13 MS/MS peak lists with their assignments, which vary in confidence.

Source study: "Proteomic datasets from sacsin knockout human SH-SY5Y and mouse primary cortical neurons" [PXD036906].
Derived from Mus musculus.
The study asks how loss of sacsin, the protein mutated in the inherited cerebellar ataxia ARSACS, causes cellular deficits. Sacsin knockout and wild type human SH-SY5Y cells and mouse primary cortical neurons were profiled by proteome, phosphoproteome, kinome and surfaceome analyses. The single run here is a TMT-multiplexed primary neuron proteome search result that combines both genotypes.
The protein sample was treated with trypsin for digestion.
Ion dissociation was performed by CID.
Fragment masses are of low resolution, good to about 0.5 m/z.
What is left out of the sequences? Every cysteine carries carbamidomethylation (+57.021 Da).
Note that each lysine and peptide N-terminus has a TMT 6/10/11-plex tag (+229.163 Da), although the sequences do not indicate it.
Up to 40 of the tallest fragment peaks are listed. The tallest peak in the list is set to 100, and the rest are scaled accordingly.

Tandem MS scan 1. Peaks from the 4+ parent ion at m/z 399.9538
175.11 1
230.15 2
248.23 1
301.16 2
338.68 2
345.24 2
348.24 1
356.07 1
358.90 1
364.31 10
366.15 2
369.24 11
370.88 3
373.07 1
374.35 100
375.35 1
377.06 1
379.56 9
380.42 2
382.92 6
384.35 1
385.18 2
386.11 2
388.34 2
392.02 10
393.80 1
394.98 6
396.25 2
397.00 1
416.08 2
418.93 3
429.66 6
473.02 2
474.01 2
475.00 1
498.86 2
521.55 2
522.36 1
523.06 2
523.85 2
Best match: none found
Precursor neutral mass: 1595.786 Da

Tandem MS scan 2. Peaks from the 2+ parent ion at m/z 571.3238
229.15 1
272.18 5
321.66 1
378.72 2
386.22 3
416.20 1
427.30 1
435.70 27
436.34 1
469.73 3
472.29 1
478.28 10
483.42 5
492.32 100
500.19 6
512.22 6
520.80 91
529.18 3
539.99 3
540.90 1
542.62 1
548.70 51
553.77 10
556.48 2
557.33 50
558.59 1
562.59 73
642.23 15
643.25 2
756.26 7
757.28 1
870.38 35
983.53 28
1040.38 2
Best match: RGGAAGGGGPR (prob. 45%)
Precursor neutral mass: 1140.633 Da
Annotation:
272.18 → y2
435.70 → b9^2
562.59 → parent-H2O^2
642.23 → y8
643.25 → y8 13C
870.38 → b9

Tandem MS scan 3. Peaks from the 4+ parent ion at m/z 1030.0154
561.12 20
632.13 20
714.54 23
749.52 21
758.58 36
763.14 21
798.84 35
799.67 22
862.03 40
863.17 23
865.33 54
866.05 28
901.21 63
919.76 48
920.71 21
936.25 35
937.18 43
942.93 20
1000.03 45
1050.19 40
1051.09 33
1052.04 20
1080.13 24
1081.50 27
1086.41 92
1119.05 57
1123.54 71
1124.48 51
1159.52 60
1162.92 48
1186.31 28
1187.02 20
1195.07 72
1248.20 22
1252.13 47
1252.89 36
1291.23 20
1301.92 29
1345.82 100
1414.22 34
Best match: not identified
Precursor neutral mass: 4116.032 Da

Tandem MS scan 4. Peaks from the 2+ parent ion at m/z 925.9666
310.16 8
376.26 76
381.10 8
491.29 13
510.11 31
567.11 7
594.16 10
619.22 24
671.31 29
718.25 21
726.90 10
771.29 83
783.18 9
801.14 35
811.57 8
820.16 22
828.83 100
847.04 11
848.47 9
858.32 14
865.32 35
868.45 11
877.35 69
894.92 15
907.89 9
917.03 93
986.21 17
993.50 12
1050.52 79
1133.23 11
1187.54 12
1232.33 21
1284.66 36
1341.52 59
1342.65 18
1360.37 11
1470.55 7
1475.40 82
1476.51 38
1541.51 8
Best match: not identified
Precursor neutral mass: 1849.919 Da

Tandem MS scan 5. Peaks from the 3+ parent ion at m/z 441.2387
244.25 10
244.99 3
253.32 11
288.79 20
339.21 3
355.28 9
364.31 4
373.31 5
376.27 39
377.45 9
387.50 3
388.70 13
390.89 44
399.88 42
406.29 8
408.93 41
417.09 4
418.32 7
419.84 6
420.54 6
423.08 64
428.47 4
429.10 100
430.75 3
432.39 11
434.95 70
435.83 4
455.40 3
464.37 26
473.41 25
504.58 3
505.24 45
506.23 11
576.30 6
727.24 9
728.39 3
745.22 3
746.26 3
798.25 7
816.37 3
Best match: M[+15.9949]MHTAEK (prob. 55%); MM[+15.9949]HTAEK (prob. 5%)
The site of the modification is ambiguous.
Precursor neutral mass: 1320.694 Da
Annotation, assuming the first:
253.32 → y2^2
288.79 → y3^2
339.21 → y4^2
376.27 → y1
377.45 → y1 13C
408.93 → b5^2
464.37 → y6-H2O^2
473.41 → y6^2
505.24 → y2
506.23 → y2 13C
576.30 → y3

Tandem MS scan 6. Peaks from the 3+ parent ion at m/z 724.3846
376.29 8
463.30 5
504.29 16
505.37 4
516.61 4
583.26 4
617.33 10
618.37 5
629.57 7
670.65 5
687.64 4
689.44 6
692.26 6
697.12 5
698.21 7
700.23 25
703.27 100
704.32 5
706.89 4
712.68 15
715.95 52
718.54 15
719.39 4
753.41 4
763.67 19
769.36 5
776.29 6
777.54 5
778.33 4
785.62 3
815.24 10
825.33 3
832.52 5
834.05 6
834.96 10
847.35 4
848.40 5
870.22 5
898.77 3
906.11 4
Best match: none found
Precursor neutral mass: 2170.132 Da

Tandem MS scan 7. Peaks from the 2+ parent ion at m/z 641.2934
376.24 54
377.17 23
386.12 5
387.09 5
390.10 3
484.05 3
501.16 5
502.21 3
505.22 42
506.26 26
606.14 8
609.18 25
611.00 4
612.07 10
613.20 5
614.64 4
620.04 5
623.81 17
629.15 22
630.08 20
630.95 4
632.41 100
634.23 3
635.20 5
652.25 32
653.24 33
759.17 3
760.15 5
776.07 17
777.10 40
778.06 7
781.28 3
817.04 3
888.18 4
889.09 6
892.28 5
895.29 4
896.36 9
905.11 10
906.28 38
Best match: unassigned
Precursor neutral mass: 1280.572 Da

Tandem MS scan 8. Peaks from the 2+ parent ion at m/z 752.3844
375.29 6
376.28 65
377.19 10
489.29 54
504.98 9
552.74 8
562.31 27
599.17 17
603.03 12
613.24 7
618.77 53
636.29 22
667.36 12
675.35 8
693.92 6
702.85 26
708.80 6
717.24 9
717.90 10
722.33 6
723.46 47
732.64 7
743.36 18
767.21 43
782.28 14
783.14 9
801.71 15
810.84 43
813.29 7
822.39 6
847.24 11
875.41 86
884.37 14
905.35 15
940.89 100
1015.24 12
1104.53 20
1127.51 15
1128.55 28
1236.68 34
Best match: not identified
Precursor neutral mass: 1502.754 Da

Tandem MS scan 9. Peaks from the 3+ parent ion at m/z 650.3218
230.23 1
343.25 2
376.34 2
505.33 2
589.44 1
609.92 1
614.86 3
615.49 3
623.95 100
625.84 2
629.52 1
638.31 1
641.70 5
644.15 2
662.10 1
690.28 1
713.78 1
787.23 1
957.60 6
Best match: AFDYTSQGESEEK (prob. 60%)
Precursor neutral mass: 1947.944 Da
Annotation:
614.86 → b9^2

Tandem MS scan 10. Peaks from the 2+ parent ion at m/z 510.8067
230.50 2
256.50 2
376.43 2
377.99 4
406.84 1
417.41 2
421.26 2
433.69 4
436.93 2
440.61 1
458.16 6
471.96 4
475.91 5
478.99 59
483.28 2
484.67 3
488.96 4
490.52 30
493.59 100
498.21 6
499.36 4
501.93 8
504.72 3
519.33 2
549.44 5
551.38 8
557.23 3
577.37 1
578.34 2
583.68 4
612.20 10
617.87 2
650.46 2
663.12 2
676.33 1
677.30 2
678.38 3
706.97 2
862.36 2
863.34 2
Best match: not identified
Precursor neutral mass: 1019.599 Da

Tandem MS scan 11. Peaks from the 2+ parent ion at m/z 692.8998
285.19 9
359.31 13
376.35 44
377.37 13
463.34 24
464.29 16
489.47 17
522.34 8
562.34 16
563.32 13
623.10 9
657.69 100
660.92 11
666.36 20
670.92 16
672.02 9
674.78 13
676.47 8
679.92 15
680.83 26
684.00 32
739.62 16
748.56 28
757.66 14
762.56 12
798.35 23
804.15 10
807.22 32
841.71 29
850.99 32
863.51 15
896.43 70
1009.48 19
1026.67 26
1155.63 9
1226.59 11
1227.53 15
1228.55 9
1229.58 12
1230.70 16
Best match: EYTCLLK (prob. 80%)
Precursor neutral mass: 1383.785 Da
Annotation:
359.31 → b1
376.35 → y1
377.37 → y1 13C
489.47 → y2
522.34 → b2
623.10 → b3
684.00 → parent-H2O^2
762.56 → y4
863.51 → y5
896.43 → b5
1009.48 → b6
1026.67 → y6

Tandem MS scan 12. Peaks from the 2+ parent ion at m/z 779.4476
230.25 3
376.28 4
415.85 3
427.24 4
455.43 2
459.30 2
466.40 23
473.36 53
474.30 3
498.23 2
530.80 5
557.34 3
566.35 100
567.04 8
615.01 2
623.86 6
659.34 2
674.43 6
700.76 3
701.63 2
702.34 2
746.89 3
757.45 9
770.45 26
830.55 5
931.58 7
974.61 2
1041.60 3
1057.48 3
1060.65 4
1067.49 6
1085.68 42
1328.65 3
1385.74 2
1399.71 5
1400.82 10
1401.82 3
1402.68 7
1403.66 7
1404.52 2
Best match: unassigned
Precursor neutral mass: 1556.881 Da

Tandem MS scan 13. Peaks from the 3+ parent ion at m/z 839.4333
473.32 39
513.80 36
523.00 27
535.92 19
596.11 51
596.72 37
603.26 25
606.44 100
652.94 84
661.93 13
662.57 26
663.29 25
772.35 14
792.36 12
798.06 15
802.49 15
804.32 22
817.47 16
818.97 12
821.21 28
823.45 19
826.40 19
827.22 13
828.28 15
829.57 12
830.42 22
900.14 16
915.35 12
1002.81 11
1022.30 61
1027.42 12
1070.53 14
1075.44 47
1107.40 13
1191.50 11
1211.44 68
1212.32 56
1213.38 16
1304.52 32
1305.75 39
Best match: not identified
Precursor neutral mass: 2515.278 Da